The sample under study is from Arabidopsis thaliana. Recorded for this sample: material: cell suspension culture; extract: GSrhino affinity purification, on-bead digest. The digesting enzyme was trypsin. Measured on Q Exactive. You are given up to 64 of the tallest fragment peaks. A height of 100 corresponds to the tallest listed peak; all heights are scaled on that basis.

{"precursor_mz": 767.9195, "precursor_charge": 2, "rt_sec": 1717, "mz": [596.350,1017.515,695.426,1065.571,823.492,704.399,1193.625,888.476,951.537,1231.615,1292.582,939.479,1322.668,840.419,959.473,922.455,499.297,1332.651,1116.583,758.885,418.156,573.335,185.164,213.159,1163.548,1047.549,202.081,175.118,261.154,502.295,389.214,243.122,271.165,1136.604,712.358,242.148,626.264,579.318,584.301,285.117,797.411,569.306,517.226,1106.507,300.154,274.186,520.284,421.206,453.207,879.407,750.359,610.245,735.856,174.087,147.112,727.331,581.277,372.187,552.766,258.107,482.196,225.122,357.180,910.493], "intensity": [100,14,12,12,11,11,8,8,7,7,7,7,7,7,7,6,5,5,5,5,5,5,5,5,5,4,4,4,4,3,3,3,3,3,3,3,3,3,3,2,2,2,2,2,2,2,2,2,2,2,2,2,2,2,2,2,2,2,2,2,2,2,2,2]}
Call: VLEGANQQVPPQVR
Confidence in the match: 0.99
Calculated monoisotopic mass: 1533.8263 Da
Intensity explained: 59%
Bonds covered: 11 of 13
Neutral mass: 1533.824 Da
Residues the ladder does not order: V1-L2, P11-Q12
Assigned peaks: 175.12 -> y1, 185.16 -> a2, 213.16 -> b2, 258.11 -> int(EGA), 274.19 -> y2, 300.15 -> int(LEG), 499.30 -> y4, 579.32 -> y5-NH3, 584.30 -> b6, 596.35 -> y5, 695.43 -> y6, 712.36 -> b7, 823.49 -> y7, 840.42 -> b8, 922.46 -> b9-NH3, 939.48 -> b9, 951.54 -> y8, 1065.57 -> y9, 1116.58 -> b11-NH3, 1136.60 -> y10, 1193.63 -> y11, 1322.67 -> y12